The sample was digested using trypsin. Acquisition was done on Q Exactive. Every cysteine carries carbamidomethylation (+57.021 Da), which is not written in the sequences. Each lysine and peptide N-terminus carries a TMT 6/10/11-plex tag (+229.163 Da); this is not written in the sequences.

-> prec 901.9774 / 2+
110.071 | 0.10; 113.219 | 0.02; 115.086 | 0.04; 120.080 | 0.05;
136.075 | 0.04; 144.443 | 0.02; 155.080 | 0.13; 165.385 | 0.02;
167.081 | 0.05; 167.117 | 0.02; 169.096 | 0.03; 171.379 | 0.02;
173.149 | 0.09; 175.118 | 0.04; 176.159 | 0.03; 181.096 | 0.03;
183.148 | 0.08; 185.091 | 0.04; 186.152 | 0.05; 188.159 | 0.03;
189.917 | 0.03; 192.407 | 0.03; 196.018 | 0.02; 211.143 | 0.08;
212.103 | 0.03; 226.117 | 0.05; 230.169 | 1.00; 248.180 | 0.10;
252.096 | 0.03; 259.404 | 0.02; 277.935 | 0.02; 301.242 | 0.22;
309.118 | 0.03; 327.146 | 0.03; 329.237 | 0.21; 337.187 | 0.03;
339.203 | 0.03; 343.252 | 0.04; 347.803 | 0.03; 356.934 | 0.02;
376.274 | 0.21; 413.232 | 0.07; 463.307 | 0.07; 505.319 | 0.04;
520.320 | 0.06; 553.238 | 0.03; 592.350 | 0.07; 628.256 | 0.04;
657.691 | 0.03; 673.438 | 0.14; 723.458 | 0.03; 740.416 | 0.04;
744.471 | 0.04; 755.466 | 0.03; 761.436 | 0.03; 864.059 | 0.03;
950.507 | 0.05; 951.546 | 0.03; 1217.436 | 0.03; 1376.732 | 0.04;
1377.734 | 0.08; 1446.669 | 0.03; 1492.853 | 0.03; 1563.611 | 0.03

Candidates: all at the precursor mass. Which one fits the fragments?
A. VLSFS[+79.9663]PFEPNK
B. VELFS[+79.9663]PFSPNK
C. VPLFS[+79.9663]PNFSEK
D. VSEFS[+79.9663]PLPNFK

C fits best. The b and y ions that match come to 2 for A, 2 for B, 5 for C and 2 for D.

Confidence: 99%
Labelled peaks: imm F (120.08); tag ion (230.17); a1 (301.24); b1 (329.24); y1 (376.27); y2 (505.32); y3 (592.35); b5-H3PO4 (755.47); b6 (950.51); y10-H3PO4 (1376.73)